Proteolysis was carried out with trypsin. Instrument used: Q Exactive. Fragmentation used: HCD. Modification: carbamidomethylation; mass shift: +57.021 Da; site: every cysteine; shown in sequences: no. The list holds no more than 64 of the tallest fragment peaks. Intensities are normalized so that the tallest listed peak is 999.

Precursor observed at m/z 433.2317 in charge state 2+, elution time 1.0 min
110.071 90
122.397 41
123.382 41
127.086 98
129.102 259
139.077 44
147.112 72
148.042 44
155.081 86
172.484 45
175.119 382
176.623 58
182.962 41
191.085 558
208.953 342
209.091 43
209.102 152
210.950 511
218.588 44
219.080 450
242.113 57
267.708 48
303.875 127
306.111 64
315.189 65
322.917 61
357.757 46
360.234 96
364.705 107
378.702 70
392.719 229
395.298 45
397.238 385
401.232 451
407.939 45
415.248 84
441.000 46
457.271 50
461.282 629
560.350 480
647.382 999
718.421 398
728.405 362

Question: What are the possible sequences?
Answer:
1. M(+15.99)ASVTGKR, 0.99

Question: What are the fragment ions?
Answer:
* 155.081 = b(2)-CH4SO
* 175.119 = y(1)
* 191.085 = a(2)
* 219.080 = b(2)
* 242.113 = b(3)-CH4SO
* 306.111 = b(3)
* 315.189 = y(6)-H2O^2
* 360.234 = y(3)
* 401.232 = prec-CH4SO^2
* 461.282 = y(4)
* 560.350 = y(5)
* 647.382 = y(6)
* 718.421 = y(7)